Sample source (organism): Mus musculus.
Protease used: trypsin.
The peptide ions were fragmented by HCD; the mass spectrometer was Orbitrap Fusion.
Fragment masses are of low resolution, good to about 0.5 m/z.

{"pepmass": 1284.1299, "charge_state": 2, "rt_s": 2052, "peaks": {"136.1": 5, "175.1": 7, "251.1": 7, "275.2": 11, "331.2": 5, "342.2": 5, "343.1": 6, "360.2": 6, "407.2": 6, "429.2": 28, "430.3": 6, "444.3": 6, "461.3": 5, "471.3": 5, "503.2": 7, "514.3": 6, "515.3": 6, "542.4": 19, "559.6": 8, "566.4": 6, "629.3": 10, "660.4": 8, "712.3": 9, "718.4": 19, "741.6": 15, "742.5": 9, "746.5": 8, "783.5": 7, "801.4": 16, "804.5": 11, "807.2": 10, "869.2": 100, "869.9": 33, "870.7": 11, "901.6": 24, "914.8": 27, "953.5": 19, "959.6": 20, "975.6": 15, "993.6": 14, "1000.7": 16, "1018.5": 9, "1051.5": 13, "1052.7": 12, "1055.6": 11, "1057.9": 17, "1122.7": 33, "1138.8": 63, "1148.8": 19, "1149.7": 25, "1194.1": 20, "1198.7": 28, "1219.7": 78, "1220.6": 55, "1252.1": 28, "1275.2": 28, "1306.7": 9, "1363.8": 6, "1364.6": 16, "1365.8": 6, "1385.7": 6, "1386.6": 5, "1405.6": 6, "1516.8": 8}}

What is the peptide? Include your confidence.
YQHLSTAYSPITTETQREWQK
Certainty: 99%

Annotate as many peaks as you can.
275.2 [y2], 429.2 [b3], 430.3 [b3 isotope], 444.3 [y3-NH3], 461.3 [y3], 514.3 [a4], 542.4 [b4], 629.3 [b5], 712.3 [b6-H2O], 746.5 [y5], 783.5 [b7-H2O], 801.4 [b7], 975.6 [y7], 1051.5 [b9], 1138.8 [y19^2+], 1275.2 [prec-H2O^2+], 1306.7 [y10], 1516.8 [y12]

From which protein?
Dedicator of cytokinesis protein 6 (Dock6, Q8VDR9), residues 127 to 147 (other genes whose proteins hold it: 1).

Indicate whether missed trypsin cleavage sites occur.
1 skipped, after R17.

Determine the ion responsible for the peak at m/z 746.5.
You are looking at y5 at m/z 746.5, which corresponds to the last 5 residues (REWQK), charge 1+.